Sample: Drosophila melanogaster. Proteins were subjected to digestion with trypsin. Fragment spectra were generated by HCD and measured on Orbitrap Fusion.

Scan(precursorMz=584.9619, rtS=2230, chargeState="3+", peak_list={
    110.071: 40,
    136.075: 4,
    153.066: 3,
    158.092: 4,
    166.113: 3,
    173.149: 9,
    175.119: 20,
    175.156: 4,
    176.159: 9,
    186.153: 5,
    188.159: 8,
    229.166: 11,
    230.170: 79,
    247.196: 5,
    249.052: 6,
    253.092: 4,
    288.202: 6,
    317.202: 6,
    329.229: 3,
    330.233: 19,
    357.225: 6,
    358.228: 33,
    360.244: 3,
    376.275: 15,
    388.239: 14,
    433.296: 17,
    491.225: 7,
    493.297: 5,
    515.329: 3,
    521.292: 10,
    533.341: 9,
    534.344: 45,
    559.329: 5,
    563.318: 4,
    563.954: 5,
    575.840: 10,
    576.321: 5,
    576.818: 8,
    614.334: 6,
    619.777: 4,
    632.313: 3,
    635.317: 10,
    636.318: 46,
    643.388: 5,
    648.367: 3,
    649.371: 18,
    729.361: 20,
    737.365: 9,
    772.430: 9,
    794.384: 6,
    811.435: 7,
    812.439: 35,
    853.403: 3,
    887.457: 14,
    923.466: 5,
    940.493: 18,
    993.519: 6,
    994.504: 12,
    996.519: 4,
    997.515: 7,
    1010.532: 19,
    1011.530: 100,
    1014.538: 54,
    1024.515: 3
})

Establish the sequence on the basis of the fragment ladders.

A precursor at m/z 584.9619 with charge 3+ means a neutral mass of 1751.864 Da.

y ladder from the C-terminus, baseline water + proton = 19.018:
y1 175.119: +156.101 = R
y? 515.329: +340.210 = residues not identified by this step
y? 643.388: +128.059 = Q
y? 772.430: +129.042 = E
y? 887.457: +115.027 = D
y? 1024.515: +137.058 = H
Delta mass, final y ion to intact peptide (MH+): 728.36 = residues not identified by this step

The b ions, taken from the N-terminus, build up from a proton (1.007):
b1 317.202: +316.195 = S with the terminal +229.16
b2 388.239: +71.037 = A
b4 614.334: +226.095 = a gap that could be E + P
b5 729.361: +115.027 = D

Combined: [+229.1629]-SA{226.095}DHDEQ{340.210}R. These steps give only the mass of each gap.

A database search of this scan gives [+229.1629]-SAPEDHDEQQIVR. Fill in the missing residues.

- PE: calculated 226.095, observed 226.095
- QIV: calculated 340.211, observed 340.210
Calculated mass 1751.864 Da; observed 1751.864 Da.

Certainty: 99%
Annotation:
110.071	immonium H
158.092	y1-NH3+
175.119	y1+
230.170	whole tag
317.202	b1+
360.244	a2+
388.239	b2+
491.225	b7++
515.329	y4+
614.334	b4+
619.777	b9++
643.388	y5+
729.361	b5+
772.430	y6+
887.457	y7+
1024.515	y8+